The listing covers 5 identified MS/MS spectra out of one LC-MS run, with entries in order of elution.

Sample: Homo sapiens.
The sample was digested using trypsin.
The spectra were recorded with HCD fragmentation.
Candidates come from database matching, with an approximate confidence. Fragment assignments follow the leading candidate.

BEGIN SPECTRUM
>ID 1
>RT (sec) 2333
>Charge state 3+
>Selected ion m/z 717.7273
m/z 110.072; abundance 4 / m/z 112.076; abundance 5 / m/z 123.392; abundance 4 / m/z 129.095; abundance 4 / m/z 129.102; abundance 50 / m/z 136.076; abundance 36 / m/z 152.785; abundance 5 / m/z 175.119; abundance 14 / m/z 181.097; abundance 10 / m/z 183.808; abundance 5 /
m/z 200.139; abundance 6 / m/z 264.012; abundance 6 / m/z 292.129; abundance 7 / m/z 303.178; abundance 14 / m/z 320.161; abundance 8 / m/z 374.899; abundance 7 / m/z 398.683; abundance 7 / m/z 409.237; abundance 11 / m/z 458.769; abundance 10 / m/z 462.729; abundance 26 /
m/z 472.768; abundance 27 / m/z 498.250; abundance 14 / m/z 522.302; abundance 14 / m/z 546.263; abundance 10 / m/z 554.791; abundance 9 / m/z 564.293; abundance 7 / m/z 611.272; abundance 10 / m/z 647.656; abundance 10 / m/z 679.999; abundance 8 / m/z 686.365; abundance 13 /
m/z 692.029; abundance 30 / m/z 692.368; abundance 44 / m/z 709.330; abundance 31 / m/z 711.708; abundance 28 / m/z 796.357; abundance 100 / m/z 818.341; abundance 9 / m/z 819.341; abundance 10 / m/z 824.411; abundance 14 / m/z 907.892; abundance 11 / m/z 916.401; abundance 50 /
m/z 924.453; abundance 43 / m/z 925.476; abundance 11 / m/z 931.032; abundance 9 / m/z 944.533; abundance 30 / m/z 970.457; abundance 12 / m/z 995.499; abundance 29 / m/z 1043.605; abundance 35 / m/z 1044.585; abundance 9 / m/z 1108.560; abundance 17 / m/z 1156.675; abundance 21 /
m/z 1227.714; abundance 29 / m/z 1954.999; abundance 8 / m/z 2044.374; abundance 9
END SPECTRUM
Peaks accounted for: 175.119 = y_1+ +R, 303.178 = y_2+ +Q, 546.263 = y_4+ +NE, 709.330 = y_5+ +Y, 796.357 = y_6+ +S, 398.683 = y_6++, 924.453 = y_7+ +K, 462.729 = y_7++, 995.499 = y_8+ +A, 498.250 = y_8++, 1108.560 = y_9+ +L, 554.791 = y_9++, 292.129 = b_2+ +YQ, 944.533 = b_8+, 472.768 = b_8++, 1043.605 = b_9+ +V, 522.302 = b_9++, 1156.675 = b_10+ +L, 1227.714 = b_11+ +A, 200.139 = AK internal, 136.076 = Y immonium
Top candidate: YQLQRGVVVLAKSYNEQR
Confidence: 0.99
Bond coverage: 10 of 17; Order not fixed by the main ion series: Y1-Q2, L3-V8, N15-E16

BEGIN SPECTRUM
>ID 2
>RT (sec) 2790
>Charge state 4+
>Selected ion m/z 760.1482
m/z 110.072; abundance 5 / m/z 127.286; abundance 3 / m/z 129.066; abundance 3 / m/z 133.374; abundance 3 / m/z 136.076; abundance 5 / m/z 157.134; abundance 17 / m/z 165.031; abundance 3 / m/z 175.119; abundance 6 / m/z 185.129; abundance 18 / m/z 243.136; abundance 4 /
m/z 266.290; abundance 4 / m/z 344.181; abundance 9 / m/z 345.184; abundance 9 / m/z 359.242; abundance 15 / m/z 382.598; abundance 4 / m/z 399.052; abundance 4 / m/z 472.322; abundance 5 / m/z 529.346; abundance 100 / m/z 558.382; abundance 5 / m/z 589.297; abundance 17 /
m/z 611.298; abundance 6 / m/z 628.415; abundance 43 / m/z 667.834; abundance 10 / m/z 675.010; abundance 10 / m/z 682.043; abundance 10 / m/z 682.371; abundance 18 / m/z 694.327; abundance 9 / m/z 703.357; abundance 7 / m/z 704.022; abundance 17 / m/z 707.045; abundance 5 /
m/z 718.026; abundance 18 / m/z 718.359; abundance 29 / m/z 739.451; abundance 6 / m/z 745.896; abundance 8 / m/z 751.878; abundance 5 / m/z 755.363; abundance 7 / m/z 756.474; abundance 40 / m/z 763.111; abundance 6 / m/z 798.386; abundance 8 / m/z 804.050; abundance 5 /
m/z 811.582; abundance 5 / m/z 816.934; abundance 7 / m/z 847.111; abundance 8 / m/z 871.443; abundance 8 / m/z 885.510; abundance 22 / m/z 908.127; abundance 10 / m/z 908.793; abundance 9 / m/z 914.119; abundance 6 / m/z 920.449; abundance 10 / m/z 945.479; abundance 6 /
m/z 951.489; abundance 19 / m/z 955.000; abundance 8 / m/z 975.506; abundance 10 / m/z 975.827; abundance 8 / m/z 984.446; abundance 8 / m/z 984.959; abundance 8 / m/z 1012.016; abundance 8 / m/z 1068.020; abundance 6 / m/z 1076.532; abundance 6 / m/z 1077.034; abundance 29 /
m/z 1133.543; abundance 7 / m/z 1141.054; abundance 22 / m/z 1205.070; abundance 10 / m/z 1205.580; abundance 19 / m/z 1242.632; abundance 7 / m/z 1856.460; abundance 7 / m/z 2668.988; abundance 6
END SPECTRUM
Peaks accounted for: 175.119 = y_1+ +R, 359.242 = y_3+ +AI, 472.322 = y_4+ +L, 529.346 = y_5+ +G, 628.415 = y_6+ +V, 756.474 = y_7+ +Q, 885.510 = y_8+ +E, 1242.632 = y_11+ +NNE, 703.357 = y_12++ +Y, 847.111 = y_22+++, 951.489 = y_25+++ +IEA, 185.129 = b_2+ +LA, 955.000 = b_17++, 1012.016 = b_18++ +N, 675.010 = b_18+++, 1076.532 = b_19++ +E, 718.026 = b_19+++, 1141.054 = b_20++ +E, 1205.070 = b_21++ +Q, 739.451 = y_7-NH3+, 1068.020 = b_19-NH3++, 157.134 = a_2+, 129.066 = AG internal, 243.136 = IE internal, 110.072 = H immonium, 136.076 = Y immonium, 718.359 = b_19+++ M+1, 1077.034 = b_19++ M+1, 1205.580 = b_21++ M+1
Top candidate: LAIEAGFRHIDSAHLYNNEEQVGLAIR isolated at M+1
Confidence: 0.90
Bond coverage: 13 of 26; Order not fixed by the main ion series: L1-A2, I3-A5, G6-L15, A25-I26

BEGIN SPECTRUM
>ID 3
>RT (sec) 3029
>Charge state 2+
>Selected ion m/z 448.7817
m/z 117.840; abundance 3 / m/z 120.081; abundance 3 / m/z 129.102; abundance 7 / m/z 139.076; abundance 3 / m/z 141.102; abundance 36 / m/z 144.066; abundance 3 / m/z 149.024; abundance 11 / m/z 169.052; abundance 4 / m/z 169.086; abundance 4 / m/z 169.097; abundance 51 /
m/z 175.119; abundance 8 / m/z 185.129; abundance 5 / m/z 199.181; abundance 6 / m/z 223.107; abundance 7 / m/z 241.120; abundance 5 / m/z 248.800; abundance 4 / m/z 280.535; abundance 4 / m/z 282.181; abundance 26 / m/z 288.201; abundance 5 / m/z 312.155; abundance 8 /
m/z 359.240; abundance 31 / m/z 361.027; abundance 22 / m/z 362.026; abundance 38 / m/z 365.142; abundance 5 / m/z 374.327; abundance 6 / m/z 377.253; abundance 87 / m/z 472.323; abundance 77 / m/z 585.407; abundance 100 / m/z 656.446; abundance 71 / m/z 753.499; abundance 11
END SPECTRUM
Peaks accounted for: 175.119 = y_1+ +R, 288.201 = y_2+ +L, 359.240 = y_3+ +A, 472.323 = y_4+ +I, 585.407 = y_5+ +L, 656.446 = y_6+ +A, 753.499 = y_7+ +P, 377.253 = y_7++, 144.066 = b_1+ +[Acetyl]-T, 241.120 = b_2+ +P, 312.155 = b_3+ +A, 223.107 = b_2-H2O+, 141.102 = PA-CO internal, 169.097 = PA internal, 185.129 = AL internal, 282.181 = PAL internal
Top candidate: [Acetyl]-TPALIALR
Confidence: 0.99
Bond coverage: 7 of 7; Order not fixed by the main ion series: none

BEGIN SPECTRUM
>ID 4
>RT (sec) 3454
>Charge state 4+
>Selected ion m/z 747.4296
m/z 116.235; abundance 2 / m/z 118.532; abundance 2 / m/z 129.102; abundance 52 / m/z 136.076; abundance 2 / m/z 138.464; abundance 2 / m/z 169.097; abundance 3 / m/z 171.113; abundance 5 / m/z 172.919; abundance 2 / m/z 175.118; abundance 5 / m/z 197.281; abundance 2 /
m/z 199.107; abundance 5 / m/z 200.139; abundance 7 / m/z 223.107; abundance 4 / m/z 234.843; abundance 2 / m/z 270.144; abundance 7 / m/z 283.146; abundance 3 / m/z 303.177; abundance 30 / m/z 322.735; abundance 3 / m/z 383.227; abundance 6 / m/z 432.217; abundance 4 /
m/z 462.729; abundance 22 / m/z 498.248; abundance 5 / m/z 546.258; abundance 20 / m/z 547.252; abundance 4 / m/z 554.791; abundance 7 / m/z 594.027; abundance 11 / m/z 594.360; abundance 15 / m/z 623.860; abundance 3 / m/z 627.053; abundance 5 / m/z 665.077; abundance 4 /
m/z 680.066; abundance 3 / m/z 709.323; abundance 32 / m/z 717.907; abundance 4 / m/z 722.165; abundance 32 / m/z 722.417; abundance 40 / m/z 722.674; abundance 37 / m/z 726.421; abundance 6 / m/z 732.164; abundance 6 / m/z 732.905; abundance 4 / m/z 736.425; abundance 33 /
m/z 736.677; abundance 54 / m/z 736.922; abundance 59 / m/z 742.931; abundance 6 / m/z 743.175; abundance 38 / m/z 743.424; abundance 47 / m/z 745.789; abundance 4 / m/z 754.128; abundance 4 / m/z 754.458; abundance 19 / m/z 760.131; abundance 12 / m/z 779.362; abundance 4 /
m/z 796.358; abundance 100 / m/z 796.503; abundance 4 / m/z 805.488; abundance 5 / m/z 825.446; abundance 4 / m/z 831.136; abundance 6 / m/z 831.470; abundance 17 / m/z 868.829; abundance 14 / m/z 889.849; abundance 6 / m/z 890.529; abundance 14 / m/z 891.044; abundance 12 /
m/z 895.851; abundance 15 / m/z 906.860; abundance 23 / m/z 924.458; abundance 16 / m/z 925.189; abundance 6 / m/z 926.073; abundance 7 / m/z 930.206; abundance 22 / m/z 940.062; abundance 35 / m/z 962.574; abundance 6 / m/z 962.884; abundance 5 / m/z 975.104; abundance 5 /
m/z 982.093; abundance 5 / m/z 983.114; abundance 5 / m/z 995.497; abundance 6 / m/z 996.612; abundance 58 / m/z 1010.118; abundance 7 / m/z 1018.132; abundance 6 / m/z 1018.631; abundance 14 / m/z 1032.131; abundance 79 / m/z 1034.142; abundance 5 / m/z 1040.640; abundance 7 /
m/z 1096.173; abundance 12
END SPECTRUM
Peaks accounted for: 175.118 = y_1+ +R, 303.177 = y_2+ +Q, 432.217 = y_3+ +E, 546.258 = y_4+ +N, 709.323 = y_5+ +Y, 796.358 = y_6+ +S, 924.458 = y_7+ +K, 462.729 = y_7++, 995.497 = y_8+ +A, 498.248 = y_8++, 554.791 = y_9++ +L, 831.136 = y_21+++, 868.829 = y_22+++ +I, 930.206 = y_24+++ +AL, 722.165 = y_25++++ +P, 199.107 = b_2+ +TP, 270.144 = b_3+ +A, 383.227 = b_4+ +L, 890.529 = b_16++, 594.027 = b_16+++, 940.062 = b_17++ +V, 627.053 = b_17+++, 996.612 = b_18++ +L, 1032.131 = b_19++ +A, 1096.173 = b_20++ +K, 760.131 = b_21+++ +S, 171.113 = a_2+, 742.931 = precursor-H2O++++, 743.175 = precursor-NH3++++, 169.097 = PA internal, 200.139 = AK internal, 136.076 = Y immonium, 594.360 = b_16+++ M+1, 722.417 = y_25++++ M+1, 722.674 = y_25++++ M+2, 743.424 = precursor-NH3++++ M+1, 831.470 = y_21+++ M+1
Top candidate: TPALIALRYQLQRGVVVLAKSYNEQR
Confidence: 0.99
Bond coverage: 15 of 25; Order not fixed by the main ion series: A6-V16

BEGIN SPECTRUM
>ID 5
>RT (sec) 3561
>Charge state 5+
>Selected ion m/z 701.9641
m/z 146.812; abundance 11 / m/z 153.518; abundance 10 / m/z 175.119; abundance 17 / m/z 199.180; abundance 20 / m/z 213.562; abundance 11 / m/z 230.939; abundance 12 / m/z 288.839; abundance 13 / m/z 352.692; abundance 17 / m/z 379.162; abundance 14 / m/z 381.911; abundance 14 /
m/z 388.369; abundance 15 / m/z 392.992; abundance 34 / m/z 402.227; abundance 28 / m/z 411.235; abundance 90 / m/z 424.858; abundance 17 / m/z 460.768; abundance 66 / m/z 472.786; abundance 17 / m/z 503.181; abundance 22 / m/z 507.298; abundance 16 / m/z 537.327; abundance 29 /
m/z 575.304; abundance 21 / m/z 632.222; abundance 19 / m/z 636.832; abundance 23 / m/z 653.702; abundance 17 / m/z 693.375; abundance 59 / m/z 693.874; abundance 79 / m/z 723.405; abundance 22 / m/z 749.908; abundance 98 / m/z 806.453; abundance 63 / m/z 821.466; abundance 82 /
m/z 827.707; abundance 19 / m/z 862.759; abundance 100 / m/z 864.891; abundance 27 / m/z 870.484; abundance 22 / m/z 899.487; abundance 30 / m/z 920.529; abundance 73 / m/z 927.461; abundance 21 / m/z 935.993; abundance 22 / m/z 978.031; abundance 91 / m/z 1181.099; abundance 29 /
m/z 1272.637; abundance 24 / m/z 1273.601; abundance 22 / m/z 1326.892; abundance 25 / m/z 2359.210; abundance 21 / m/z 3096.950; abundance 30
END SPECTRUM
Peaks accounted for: 175.119 = y_1+ +R, 537.327 = y_4+ +PHK, 899.487 = y_7+ +TFN, 1272.637 = y_10+ +EML, 636.832 = y_10++, 693.375 = y_11++ +L, 749.908 = y_12++ +L, 806.453 = y_13++ +L, 870.484 = y_14++ +Q, 978.031 = y_17++ +SGA, 862.759 = y_22+++, 507.298 = b_5+, 821.466 = b_8+ +QSV, 411.235 = b_8++, 920.529 = b_9+ +V, 460.768 = b_9++, 352.692 = b_7-H2O++, 402.227 = b_8-H2O++, 503.181 = PEM[Oxidation]E internal, 632.222 = PEM[Oxidation]EE internal, 693.874 = y_11++ M+1
Top candidate: GPRPVQSVVPEM[Oxidation]EESGAQLLLEMLTFNPHKR
Confidence: 0.90
Bond coverage: 12 of 30; Species: Homo sapiens; Order not fixed by the main ion series: G1-V5, Q6-V8, P10-E14, S15-A17, E22-L24, T25-N27, P28-K30